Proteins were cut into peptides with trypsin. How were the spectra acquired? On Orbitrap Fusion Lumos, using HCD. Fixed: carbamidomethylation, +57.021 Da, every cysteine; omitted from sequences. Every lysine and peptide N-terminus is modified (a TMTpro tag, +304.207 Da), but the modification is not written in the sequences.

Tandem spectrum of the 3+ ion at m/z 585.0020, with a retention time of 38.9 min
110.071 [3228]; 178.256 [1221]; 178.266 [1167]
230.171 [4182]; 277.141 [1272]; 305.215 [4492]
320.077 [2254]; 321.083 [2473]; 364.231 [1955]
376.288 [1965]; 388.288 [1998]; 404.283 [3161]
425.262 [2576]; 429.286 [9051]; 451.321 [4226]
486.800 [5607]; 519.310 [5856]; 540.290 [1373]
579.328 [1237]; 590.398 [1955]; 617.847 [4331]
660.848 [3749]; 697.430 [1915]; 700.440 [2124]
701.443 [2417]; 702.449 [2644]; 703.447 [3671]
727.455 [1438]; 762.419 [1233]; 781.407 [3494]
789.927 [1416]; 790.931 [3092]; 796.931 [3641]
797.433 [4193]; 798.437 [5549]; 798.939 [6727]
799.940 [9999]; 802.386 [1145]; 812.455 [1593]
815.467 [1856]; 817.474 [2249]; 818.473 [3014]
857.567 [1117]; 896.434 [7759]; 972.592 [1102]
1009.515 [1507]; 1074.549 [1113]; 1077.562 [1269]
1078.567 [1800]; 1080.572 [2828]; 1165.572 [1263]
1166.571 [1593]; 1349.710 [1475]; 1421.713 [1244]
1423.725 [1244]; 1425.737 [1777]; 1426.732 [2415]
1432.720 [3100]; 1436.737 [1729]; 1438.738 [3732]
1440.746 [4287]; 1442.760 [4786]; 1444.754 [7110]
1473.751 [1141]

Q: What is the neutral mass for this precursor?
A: Subtract 1.00728 from the m/z and multiply the result by 3: 1751.984 Da.

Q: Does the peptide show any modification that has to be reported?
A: No modification to report.

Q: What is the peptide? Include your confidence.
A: VDFDDIHRK (99%)

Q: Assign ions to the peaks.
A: 110.071 imm H, 305.215 tag ion, 364.231 y3-NH3^2, 376.288 a1, 404.283 b1, 429.286 y4^2, 451.321 y1, 486.800 y5^2, 519.310 b2, 579.328 precursor-NH3^3, 590.398 y2-NH3, 617.847 y7^2, 727.455 y3-NH3, 781.407 b4, 857.567 y4, 896.434 b5, 972.592 y5, 1009.515 b6, 1349.710 y8